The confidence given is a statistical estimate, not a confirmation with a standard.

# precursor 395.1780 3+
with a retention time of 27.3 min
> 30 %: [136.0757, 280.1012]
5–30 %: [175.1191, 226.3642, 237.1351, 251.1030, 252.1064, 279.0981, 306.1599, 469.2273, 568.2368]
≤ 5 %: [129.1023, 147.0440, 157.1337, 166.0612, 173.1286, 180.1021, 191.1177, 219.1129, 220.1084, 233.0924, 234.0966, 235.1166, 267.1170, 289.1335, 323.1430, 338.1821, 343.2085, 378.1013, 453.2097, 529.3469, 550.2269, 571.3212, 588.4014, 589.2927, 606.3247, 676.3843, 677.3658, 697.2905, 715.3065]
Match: VHTDDFYMR (prob. 99%)
Precursor error: -0.5 ppm; Matched intensity: 59%; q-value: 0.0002; Protein: Signal-induced proliferation-associated 1-like protein 1 (SIPA1L1, O43166); Position in protein: 29-37
Fragment assignments:
  175.12 y1
  306.16 y2
  469.23 y3
  235.12 y3^2+
  237.14 b2
  338.18 b3
  453.21 b4
  568.24 b5
  715.31 b6
  289.13 y2-17
  550.23 b5-18
  697.29 b6-18
  136.08 imm Y

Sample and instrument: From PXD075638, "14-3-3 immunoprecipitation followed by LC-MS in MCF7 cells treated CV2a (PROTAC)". Sample origin: Homo sapiens. Sample conditions: strain: MCF7; material: cells; extract: pan-14-3-3 immunoprecipitation. Digestion was done with trypsin. MS2 spectra: HCD, acquired on Orbitrap Exploris 480.